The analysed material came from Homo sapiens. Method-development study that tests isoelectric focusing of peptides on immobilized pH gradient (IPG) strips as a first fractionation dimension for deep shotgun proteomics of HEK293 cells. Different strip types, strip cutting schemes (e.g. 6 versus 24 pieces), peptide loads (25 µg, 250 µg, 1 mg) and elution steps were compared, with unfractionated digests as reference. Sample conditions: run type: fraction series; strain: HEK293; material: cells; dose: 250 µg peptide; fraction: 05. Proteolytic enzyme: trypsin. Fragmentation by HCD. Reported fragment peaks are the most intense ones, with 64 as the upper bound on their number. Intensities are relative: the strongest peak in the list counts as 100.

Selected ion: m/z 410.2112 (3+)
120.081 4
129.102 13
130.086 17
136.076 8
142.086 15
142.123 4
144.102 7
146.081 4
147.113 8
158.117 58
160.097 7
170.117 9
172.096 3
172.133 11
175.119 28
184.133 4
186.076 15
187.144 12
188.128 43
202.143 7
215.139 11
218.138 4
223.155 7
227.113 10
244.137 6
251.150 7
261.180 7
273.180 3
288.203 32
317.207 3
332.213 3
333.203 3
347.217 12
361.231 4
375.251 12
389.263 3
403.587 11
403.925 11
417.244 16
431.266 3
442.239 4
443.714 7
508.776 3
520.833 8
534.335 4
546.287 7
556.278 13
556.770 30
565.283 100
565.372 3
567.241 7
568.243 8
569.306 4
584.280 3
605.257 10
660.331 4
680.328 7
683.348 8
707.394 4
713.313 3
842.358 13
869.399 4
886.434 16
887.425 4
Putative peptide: VSRPENEQ[+0.9840]LR, probability 99%
Molecular formula: C50H85N17O19
Monoisotopic mass: 1227.6208 Da
Error: -7.3 ppm
Intensity explained: 38%
From protein: Protein LSM14 homolog A (LSM14A, Q8ND56)
Precursor neutral mass: 1227.612 Da
Order not fixed by the main ion series: S2-R3, P4-E5
What each peak is:
120.081 4 unknown
129.102 13 unknown
130.086 17 unknown
136.076 8 unknown
142.086 15 unknown
142.123 4 unknown
144.102 7 unknown
146.081 4 unknown
147.113 8 unknown
158.117 58 unknown
160.097 7 unknown
170.117 9 unknown
172.096 3 unknown
172.133 11 unknown
175.119 28 y1
184.133 4 unknown
186.076 15 unknown
187.144 12 unknown
188.128 43 unknown
202.143 7 unknown
215.139 11 unknown
218.138 4 unknown
223.155 7 unknown
227.113 10 unknown
244.137 6 unknown
251.150 7 unknown
261.180 7 unknown
273.180 3 unknown
288.203 32 y2
317.207 3 unknown
332.213 3 unknown
333.203 3 unknown
347.217 12 unknown
361.231 4 unknown
375.251 12 unknown
389.263 3 unknown
403.587 11 unknown
403.925 11 unknown
417.244 16 y3
431.266 3 unknown
442.239 4 unknown
443.714 7 y7^2
508.776 3 unknown
520.833 8 unknown
534.335 4 unknown
546.287 7 y4
556.278 13 y9-18^2
556.770 30 y9-17^2
565.283 100 y9^2
565.372 3 unknown
567.241 7 unknown
568.243 8 unknown
569.306 4 b5
584.280 3 unknown
605.257 10 unknown
660.331 4 y5
680.328 7 unknown
683.348 8 b6
707.394 4 unknown
713.313 3 unknown
842.358 13 unknown
869.399 4 y7-17
886.434 16 y7
887.425 4 unknown